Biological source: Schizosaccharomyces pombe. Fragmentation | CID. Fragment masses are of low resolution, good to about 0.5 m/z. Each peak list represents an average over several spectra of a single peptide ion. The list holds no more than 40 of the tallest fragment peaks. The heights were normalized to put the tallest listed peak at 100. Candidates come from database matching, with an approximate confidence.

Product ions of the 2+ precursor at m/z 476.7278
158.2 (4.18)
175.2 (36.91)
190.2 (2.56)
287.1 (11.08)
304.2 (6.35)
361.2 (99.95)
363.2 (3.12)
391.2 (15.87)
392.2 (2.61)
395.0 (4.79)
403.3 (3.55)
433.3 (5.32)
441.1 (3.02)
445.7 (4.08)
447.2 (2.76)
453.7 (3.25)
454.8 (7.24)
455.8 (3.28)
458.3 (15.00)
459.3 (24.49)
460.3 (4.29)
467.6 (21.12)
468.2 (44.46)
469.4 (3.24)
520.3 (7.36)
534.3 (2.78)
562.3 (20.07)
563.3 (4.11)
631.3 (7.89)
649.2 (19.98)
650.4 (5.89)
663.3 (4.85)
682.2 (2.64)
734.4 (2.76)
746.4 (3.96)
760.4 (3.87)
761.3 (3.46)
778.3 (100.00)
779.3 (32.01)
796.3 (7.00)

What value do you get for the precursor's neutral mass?
First m/z − 1.00728, then × 2: 951.441 Da.

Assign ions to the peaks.
778.3 b6 | 468.2 precursor-H2O^2 | 175.2 y1 | 779.3 b6 13C | 562.3 b4 | 649.2 y5 | 391.2 y3 | 287.1 b2-NH3 | 631.3 y5-H2O | 520.3 y4 | 304.2 b2 | 433.3 b3 | 663.3 b5 | 158.2 y1-NH3 | 563.3 b4 13C | 760.4 b6-H2O | 403.3 y6^2 | 534.3 a4 | 392.2 y3 13C

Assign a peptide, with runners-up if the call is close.
FREETDR (confident)

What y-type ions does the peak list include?
y1, y3, y4, y5 and y6.

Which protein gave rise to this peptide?
Actin-related protein 2/3 complex subunit 2 (arc2, O14241), residues 184 to 190.

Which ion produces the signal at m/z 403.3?
m/z 403.3 is identified as y6^2, representing the last 6 residues (REETDR), charge 2+.